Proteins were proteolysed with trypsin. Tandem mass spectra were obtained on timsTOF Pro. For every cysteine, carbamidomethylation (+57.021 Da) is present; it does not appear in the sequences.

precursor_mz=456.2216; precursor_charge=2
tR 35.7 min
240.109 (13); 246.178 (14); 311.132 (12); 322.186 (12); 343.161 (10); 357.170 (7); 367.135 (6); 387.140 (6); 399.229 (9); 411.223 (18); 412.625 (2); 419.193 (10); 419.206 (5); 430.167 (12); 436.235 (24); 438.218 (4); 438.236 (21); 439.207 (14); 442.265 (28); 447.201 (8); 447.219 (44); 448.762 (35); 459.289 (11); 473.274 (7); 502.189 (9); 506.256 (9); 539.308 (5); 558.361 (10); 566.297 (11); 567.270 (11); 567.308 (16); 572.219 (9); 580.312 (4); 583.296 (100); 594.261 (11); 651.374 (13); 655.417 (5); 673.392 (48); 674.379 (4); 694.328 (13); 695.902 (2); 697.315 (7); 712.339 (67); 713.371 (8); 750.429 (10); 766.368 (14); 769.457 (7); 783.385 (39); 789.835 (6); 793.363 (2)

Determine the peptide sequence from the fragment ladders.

The precursor ion at m/z 456.2216 carries charge 2+, so its neutral mass is 910.429 Da.

y ions read from the C-terminal end; the starting point is water plus a proton (19.018):
y2 322.186: +303.168 = possibly F + R (order not shown)
y3 436.235: +114.049 = N
y4 583.296: +147.061 = F
y5 712.339: +129.043 = E
y6 783.385: +71.046 = A
The whole peptide (MH+) lies 128.05 above the last y ion, matching Q

Combined: QAEFN[303.168 Da]. These steps give only the mass of each gap.

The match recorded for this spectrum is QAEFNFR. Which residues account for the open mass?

The gap of 303.168 is FR, calculated 303.170.
Its calculated mass is 910.430 Da, and the precursor gives 910.429.

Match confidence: 0.99
Annotated peaks:
- 311.132: b3-H2O
- 322.186: y2
- 419.206: y3-NH3
- 436.235: y3
- 447.219: p-H2O^2+
- 583.296: y4
- 694.328: y5-H2O
- 712.339: y5
- 783.385: y6